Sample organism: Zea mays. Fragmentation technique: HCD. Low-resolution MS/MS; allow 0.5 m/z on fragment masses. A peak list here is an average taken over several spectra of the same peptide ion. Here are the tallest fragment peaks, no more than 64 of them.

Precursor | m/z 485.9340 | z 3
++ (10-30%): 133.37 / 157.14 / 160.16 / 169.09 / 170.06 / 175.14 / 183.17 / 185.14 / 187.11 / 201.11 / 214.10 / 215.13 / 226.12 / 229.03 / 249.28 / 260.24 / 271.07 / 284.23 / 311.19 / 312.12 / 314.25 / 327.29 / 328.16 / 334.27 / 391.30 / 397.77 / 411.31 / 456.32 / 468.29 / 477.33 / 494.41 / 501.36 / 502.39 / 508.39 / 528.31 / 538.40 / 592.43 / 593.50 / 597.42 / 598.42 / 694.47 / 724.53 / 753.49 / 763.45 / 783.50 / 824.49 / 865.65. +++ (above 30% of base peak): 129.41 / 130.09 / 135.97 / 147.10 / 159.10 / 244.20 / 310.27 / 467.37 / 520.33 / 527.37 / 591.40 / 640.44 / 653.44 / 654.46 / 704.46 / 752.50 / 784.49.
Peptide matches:
- KGPALADVLAEM[Oxidation]PK, confident, 99%
Theoretical neutral mass: 1454.7803 Da
Share of listed intensity explained: 37%
Cleavages seen: 9 of 13
Marked peaks: [(147.10, "y1"), (244.20, "y2"), (327.29, "b7(2+)"), (391.30, "y3"), (467.37, "b5"), (520.33, "y4"), (538.40, "b6"), (591.40, "y5"), (592.43, "y5 13C"), (653.44, "b7"), (654.46, "b7 13C"), (704.46, "y6"), (752.50, "b8"), (753.49, "b8 13C"), (865.65, "b9")]